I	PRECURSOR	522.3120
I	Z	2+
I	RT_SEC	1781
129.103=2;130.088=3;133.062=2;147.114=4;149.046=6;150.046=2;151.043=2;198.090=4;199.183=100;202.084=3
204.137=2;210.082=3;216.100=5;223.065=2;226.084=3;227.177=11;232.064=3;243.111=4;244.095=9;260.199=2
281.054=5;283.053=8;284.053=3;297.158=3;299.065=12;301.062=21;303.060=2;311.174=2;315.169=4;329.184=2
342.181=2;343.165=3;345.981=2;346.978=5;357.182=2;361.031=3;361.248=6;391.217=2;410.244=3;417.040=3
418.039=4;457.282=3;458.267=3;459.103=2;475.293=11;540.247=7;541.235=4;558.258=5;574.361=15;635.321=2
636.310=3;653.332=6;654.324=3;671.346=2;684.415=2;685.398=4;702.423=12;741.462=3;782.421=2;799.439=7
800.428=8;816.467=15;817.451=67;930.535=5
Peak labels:
- 147.11: y1 +K
- 260.20: y2 +I
- 361.25: y3 +T
- 475.29: y4 +N
- 574.36: y5 +V
- 702.42: y6 +Q
- 817.45: y7 +N[+0.9840]
- 930.54: y8 +I
- 227.18: b2 +LI
- 129.10: y1-H2O
- 130.09: y1-NH3
- 457.28: y4-H2O
- 458.27: y4-NH3
- 684.42: y6-H2O
- 685.40: y6-NH3
- 799.44: y7-H2O
- 800.43: y7-NH3
- 199.18: a2
- 198.09: int. NT-H2O
- 216.10: int. NT
- 244.10: int. N[+0.9840]Q
- 297.16: int. VNT-H2O
- 311.17: int. NTI-H2O
- 315.17: int. VNT
- 329.18: int. NTI
- 342.18: int. QVN
- 343.17: int. N[+0.9840]QV
- 357.18: int. IN[+0.9840]Q
Best candidate: LIN[+0.9840]QVNTIK (confidence 99%)
Matched intensity: 66%
Bond coverage: 8 of 8
Protein: Protein furry homolog-like (FRYL, O94915)
Organism: Homo sapiens
Observed mass: 1042.609 Da
Order not fixed by the main ion series: none

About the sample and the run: The sample derives from Homo sapiens. The digest was prepared with trypsin. Fragmentation | HCD.